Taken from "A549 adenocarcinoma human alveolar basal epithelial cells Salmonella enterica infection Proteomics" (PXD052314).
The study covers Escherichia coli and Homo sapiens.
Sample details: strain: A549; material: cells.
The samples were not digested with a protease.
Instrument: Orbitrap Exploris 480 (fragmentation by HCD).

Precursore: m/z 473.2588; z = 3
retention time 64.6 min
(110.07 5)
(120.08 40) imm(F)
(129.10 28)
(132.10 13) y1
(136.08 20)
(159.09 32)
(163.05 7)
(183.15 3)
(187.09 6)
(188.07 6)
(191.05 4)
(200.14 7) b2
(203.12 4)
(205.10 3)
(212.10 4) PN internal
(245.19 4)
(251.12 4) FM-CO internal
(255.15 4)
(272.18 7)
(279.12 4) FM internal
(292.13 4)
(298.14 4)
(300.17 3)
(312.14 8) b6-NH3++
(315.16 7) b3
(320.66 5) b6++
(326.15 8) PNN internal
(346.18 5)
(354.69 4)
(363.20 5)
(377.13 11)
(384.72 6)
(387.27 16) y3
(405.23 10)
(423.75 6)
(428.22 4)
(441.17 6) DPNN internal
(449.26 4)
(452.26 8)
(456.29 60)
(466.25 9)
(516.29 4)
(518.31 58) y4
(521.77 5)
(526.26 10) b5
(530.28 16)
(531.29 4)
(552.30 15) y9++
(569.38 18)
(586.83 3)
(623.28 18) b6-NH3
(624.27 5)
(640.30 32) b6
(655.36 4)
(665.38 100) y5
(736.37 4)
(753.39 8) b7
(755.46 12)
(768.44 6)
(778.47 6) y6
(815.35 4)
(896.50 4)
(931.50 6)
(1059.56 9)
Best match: AKDPNNLFMVRL
Match probability: 0.99
PTMs: none
Molecular formula: C63H104N18O17S
Calculated monoisotopic mass: 1416.7548 Da
Error: -0.1 ppm
Explained intensity: 49%
Bonds covered: 8 of 11
Protein: 26S proteasome non-ATPase regulatory subunit 2 (PSMD2, Q13200)
Position in protein: 753-764
Protein's organism: Homo sapiens